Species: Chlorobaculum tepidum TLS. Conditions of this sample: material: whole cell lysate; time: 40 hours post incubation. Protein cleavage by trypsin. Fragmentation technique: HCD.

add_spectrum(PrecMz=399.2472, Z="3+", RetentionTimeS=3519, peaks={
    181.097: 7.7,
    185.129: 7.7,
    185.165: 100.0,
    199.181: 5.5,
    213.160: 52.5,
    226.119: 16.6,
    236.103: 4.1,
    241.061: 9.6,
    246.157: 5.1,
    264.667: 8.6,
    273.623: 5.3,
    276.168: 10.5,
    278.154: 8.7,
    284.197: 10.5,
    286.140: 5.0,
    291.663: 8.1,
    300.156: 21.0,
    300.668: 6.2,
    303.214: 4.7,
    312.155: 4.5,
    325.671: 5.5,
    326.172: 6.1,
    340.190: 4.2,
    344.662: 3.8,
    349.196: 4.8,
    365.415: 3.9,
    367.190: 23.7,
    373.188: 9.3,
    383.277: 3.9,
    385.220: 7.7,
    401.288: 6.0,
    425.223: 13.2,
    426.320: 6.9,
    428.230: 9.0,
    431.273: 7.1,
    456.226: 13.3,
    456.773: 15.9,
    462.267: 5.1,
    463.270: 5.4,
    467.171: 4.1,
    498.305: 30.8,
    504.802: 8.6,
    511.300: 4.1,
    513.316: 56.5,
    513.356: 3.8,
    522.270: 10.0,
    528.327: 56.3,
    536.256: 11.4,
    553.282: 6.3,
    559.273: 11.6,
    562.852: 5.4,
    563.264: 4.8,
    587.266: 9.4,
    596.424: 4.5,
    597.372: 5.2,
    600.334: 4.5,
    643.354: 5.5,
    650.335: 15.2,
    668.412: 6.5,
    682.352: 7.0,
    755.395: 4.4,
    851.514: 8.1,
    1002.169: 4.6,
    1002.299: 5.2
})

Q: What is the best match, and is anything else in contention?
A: {"AVLLRDPQKR": 0.99}

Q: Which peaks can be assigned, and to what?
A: 513.316 y8++, 528.327 y4, 498.305 LLRD internal, 456.773 y7++, 284.197 b3, 504.802 y8-NH3++, 264.667 y4++, 385.220 LRD internal, 431.273 y3, 668.412 b6, 643.354 y5, 562.852 y9++, 303.214 y2, 511.300 y4-NH3, 383.277 LLR internal

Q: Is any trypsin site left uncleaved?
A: Missed sites: 2, after R5 and K9.

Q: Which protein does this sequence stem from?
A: Internalin-related protein (CT0836, Q8KE54), residues 104 to 113.

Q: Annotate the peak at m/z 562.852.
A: The identity of the m/z 562.852 peak is y9++: the last 9 residues (VLLRDPQKR), charge 2+.